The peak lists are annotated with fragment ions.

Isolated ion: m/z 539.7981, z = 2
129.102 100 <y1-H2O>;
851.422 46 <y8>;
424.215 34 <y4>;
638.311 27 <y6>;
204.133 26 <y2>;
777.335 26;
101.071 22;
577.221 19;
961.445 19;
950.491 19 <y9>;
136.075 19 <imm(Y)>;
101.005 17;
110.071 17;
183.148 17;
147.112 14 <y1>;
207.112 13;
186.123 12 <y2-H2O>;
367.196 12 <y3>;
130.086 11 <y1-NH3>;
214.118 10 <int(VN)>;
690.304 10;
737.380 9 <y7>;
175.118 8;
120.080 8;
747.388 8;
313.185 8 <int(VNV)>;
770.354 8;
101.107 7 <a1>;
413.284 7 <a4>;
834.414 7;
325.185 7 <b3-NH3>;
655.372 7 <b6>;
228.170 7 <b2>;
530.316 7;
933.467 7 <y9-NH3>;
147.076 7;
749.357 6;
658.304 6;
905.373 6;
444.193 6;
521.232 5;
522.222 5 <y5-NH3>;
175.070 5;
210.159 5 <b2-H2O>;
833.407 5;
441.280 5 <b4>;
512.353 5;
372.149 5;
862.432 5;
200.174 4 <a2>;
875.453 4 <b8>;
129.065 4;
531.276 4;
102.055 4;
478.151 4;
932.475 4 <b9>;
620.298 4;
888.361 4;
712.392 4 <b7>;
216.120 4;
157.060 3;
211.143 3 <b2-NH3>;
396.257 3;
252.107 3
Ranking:
1. KVNVVN[Deamidated]GYGK 98%
PTMs: deamidation on N6
Chemical formula: C48H79N13O15
Calculated mass: 1077.5819 Da
Precursor error: -0.2 ppm
Matched intensity: 59%
Cleavages seen: 8 of 9
Protein: Dihydrolipoyl dehydrogenase (lpd, Q9KPF6)
Protein positions: 109-118
Taxon: Vibrio cholerae
Precursor neutral mass: 1077.582 Da

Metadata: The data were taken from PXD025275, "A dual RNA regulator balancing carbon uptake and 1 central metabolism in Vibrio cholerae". The sample was obtained from Vibrio cholerae O1 biovar El Tor str. N16961. The sample: material: cell lysate immunoprecipitate; genotype: wild type with SPA-tagged vcdP over-expression plasmid; treatment: anti-FLAG pull-down; medium: LB; time: mid-log phase. Protease: trypsin. Tandem mass spectra were obtained on Q Exactive Plus by means of HCD fragmentation.